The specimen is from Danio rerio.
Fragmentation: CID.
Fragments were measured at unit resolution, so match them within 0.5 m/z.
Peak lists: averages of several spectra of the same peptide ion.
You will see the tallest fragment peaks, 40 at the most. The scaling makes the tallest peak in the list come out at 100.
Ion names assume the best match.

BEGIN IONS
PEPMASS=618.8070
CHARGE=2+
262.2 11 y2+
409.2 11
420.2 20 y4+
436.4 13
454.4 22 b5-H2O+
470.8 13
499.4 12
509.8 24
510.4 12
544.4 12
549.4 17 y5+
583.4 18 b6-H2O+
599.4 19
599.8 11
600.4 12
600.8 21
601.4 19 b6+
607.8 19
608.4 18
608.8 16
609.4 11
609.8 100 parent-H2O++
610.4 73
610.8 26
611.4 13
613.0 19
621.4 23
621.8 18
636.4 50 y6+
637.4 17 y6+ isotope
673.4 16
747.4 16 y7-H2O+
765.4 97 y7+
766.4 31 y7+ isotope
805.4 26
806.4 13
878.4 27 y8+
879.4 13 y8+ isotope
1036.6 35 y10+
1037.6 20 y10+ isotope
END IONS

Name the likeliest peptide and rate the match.
SLGTIESESASR (prob. 99%)

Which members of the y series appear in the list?
y2, y4, y5, y6, y7, y8 and y10.

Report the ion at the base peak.
The peak at m/z 609.8 is the ion parent-H2O++, which here means the whole peptide after loss of water.